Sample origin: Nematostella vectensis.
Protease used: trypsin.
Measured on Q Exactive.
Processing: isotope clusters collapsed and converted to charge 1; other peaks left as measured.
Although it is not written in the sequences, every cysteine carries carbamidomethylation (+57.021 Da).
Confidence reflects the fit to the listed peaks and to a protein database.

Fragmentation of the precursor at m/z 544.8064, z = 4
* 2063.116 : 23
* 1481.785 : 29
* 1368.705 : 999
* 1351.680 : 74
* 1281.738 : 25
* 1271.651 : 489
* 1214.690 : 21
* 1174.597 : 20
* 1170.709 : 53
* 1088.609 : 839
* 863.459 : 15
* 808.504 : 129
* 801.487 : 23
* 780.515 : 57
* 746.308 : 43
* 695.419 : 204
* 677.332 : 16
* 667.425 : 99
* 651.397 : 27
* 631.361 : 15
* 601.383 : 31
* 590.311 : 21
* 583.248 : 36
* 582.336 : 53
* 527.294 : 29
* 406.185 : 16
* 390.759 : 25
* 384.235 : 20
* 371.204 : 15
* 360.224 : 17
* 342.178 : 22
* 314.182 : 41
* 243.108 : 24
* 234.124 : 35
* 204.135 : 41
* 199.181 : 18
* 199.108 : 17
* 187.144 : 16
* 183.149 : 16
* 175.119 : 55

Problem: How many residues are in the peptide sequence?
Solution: Peptide length = 19 residues.

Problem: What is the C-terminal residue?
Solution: Arginine (R)

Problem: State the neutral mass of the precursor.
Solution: 2175.196 Da, where the mass equals 4 times (m/z − 1.00728).

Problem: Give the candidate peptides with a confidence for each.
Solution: INRPTLLPPLREGEALACR
Posterior probability: 99%

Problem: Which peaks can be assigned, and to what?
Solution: y1 = 175.119; int(PT) = 199.108; b3 = 384.235; y3 = 406.185; b5 = 582.336; y5 = 590.311; a6 = 667.425; b6 = 695.419; b7 = 808.504; p(2+) = 1088.609; y10 = 1174.597; y11 = 1271.651; y12-NH3 = 1351.680; y12 = 1368.705; y13 = 1481.785; y18 = 2063.116

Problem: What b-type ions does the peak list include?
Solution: b3, b5, b6 and b7.

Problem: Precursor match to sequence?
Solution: The error is +0.9 ppm, given a calculated m/z of 544.8059.